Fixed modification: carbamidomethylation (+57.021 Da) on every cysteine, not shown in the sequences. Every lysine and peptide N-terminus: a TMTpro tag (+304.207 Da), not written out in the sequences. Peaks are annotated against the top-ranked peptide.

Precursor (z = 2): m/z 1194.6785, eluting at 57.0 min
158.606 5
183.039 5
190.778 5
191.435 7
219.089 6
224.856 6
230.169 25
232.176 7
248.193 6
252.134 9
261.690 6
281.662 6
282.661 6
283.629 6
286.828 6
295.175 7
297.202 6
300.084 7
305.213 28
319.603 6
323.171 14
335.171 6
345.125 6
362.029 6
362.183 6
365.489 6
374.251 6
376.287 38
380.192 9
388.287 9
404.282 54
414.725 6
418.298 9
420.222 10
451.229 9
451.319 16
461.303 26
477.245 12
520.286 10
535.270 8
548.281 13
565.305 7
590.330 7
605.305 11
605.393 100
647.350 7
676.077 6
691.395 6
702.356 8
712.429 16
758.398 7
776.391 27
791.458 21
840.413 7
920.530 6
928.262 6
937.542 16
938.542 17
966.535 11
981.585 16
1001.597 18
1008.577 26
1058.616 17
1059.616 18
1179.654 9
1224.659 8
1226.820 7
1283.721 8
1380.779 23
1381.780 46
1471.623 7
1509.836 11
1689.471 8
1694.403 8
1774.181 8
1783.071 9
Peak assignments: 605.393 y3; 404.282 b1; 376.287 a1; 305.213 tag ion; 1008.577 b9; 461.303 b2; 1380.779 y12; 791.458 y5; 1059.616 y8 isotope; 1001.597 y7; 1058.616 y8; 938.542 b8 isotope; 712.429 b5; 451.319 y1; 937.542 b8; 323.171 internal PGPA; 477.245 internal PPGPAG; 420.222 internal PPGPA; 451.229 internal PGPAGA; 252.134 internal GPP; 380.192 internal PGPAG; 1283.721 y11
ID: VGPPGPAGAPGPAGPLGEPGK 0.99
Theoretical neutral mass: 2387.3458 Da
Precursor error: -1.4 ppm
Explained intensity: 51%
Cleavages seen: 11 of 20
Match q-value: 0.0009
Source protein: Collagen alpha-2(V) chain (COL5A2, P05997)
Organism: Homo sapiens
Order not shown by the fragments: P3-G5, P6-G8, G11-A13, P15-L16, G17-E18, P19-G20

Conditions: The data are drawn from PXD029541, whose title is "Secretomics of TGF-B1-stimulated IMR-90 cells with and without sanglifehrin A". In terms of species, the sample is from Homo sapiens. Recorded for this sample: strain: IMR-90; material: lung fibroblast culture supernatant (secretome); method: TMT multiplexed, Orbitrap Fusion Lumos; extract: tryptic peptides. Enzyme used for proteolysis: trypsin.